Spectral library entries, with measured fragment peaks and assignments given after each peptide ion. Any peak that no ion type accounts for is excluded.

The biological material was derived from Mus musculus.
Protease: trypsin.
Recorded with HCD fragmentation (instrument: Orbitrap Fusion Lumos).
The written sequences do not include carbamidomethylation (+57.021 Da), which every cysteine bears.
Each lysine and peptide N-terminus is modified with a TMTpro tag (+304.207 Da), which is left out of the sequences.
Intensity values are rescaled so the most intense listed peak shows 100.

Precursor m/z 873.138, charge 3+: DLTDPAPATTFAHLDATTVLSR
-----
1868.985 = 3.6 <y18>
1700.905 = 7.6 <y16>
1432.761 = 5.1 <y13 iso1>
1431.763 = 5.0 <y13>
1330.710 = 12.6 <y12>
1183.646 = 15.3 <y11>
1112.605 = 36.0 <y10>
1085.578 = 6.4 <b8>
975.547 = 33.6 <y9>
917.491 = 73.1 <b6>
889.499 = 11.9 <a6>
862.464 = 43.7 <y8>
851.454 = 16.2 <y16²⁺ iso1>
850.948 = 8.6 <y16²⁺>
846.452 = 5.9 <b5>
749.401 = 100.0 <b4>
747.437 = 33.2 <y7>
731.392 = 6.3 <b4-H2O>
676.396 = 7.3 <y6>
634.374 = 9.5 <b3>
616.365 = 4.5 <b3-H2O>
575.352 = 5.8 <y5>
556.807 = 8.7 <y10²⁺>
533.327 = 14.3 <b2>
420.242 = 16.7 <b1>
375.235 = 5.0 <y3>
371.192 = 4.1 <int. PATT>
337.187 = 4.2 <int. PAPA>
305.215 = 4.2 <intact tag>
270.146 = 10.0 <int. PAT>
262.151 = 4.2 <y2>
252.134 = 16.7 <int. PAT-H2O>
251.150 = 4.4 <int. HL>
223.155 = 6.5 <int. HL-CO>
209.103 = 3.7 <int. AH>
175.119 = 10.9 <y1>
169.097 = 15.4 <int. PA>
141.102 = 8.5 <int. PA-CO>
120.081 = 4.8 <imm. F>
110.071 = 24.3 <imm. H>
-----
Reliability: 0.90